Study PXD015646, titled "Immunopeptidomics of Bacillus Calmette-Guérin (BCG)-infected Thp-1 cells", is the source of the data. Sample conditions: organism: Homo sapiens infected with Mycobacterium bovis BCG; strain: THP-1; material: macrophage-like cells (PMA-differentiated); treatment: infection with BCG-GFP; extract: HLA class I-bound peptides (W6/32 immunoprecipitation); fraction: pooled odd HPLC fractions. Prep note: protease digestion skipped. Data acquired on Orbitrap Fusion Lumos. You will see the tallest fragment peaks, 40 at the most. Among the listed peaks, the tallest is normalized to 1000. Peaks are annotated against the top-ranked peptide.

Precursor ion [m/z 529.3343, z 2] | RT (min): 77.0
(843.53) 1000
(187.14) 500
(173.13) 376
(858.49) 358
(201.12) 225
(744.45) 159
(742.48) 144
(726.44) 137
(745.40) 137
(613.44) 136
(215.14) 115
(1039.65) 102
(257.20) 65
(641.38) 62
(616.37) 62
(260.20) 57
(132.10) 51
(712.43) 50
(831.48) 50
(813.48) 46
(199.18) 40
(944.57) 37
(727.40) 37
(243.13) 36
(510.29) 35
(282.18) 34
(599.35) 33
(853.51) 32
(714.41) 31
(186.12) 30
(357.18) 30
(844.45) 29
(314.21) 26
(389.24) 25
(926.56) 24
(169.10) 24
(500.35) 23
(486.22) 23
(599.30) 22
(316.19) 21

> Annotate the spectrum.
132.10 -> y1 +L, 500.35 -> y4 +RVL, 613.44 -> y5 +L, 742.48 -> y6 +E, 843.53 -> y7 +T, 215.14 -> b2 +TL, 316.19 -> b3 +T, 714.41 -> b6 +ELR, 813.48 -> b7 +V, 926.56 -> b8 +L, 187.14 -> a2, 243.13 -> internal EL

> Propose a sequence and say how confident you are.
TLTELRVLL
How sure: 99%

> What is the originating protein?
Lysine-specific demethylase 5D (KDM5D, Q9BY66, Homo sapiens), residues 836 to 844.